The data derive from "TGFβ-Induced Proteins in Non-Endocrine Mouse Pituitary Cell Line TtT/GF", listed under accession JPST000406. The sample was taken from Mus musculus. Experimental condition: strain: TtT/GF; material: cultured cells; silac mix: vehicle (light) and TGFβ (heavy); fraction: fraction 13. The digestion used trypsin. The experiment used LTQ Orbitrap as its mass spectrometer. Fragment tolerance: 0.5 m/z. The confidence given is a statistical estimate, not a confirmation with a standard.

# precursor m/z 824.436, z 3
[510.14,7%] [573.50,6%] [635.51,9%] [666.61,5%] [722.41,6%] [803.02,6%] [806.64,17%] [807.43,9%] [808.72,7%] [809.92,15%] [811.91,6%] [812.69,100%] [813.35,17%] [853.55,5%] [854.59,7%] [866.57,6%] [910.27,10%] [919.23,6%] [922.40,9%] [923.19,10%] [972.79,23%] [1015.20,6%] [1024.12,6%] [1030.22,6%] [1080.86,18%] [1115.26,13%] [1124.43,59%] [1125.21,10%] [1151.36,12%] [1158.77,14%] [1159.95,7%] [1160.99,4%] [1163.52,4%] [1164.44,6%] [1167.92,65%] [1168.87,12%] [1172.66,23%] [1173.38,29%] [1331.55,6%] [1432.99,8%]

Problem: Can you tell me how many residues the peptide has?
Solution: 23 amino acid residues.

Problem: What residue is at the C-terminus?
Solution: Lysine, written K.

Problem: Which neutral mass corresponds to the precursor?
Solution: First m/z − 1.00728, then × 3: 2470.286 Da.

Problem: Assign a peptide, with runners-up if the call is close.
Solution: HSSTDVLLSVTGEQYGR(+6)PISGQK(+6)
Assignment confidence: 0.99

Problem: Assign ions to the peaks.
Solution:
- 573.50: y10 2+
- 635.51: y6
- 666.61: y12 2+
- 722.41: b7-H2O
- 853.55: b8
- 854.59: y8
- 866.57: y16 2+
- 910.27: b17-H2O 2+
- 919.23: b17 2+
- 923.19: y17 2+
- 972.79: y18 2+
- 1015.20: b19-H2O 2+
- 1024.12: b19 2+
- 1030.22: y19 2+
- 1080.86: y20 2+
- 1115.26: y21-H2O 2+
- 1124.43: y21 2+
- 1151.36: b22-H2O 2+
- 1158.77: y22-H2O 2+
- 1167.92: y22 2+
- 1432.99: y13

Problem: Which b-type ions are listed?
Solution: b8, b17 and b19.

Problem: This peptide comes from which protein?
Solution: Stromal cell-derived factor 2 (Sdf2, Q9DCT5), residues 152 to 174.

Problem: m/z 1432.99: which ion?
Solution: mz=1432.99; ion=y13; description=the last 13 residues (TGEQYGRPISGQK), charge 1+